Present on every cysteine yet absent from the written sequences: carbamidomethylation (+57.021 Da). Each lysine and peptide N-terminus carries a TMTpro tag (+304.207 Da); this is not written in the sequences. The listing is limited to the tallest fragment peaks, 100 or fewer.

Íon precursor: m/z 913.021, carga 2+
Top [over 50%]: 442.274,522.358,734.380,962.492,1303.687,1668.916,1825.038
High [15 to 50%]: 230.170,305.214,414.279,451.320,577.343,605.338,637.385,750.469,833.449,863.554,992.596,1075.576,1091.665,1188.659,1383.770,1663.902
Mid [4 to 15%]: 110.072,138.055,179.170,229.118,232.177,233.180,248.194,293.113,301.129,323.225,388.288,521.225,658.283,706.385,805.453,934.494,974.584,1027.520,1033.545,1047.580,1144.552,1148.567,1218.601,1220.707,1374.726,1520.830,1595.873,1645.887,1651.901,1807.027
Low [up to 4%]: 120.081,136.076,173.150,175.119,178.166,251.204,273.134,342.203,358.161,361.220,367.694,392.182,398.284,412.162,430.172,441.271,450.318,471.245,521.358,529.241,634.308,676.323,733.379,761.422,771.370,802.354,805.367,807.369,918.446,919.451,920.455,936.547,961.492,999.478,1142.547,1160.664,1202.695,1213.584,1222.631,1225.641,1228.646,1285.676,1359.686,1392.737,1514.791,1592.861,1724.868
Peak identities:
ion	m/z
y1	451.320
y2	522.358
y3	637.385
y4	750.469
y5	863.554
y6	992.596
y7	1091.665
y8	1220.707
y9	1383.770
b1	442.274
b2	605.338
b3	734.380
b4	833.449
b5	962.492
b6	1075.576
b7	1188.659
b8	1303.687
b9	1374.726
y6-H2O	974.584
y8-H2O	1202.695
b8-H2O	1285.676
a1	414.279
a2	577.343
a3	706.385
a4	805.453
a5	934.494
a6	1047.580
a7	1160.664
precursor	1825.038
int(EV)	229.118
int(YE)	293.113
int(VEI)	342.203
int(EVE)	358.161
int(YEV)	392.182
int(EVEI)	471.245
int(YEVE)	521.225
immonium H	110.072
immonium Y	136.076
cleaved tag	305.214
Best candidate: HYEVEILDAK (prob. 99%)
Modified residues: only the fixed ones; Matched intensity: 74%; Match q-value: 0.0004; Protein: Very-long-chain enoyl-CoA reductase (TECR, Q9NZ01)

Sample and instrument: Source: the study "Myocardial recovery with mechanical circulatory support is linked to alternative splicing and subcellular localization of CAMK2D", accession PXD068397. Material from Homo sapiens was analysed. Protein digestion was performed with trypsin. The measurements were made on Q Exactive HF-X. Processing: isotope clusters collapsed and converted to charge 1; other peaks left as measured.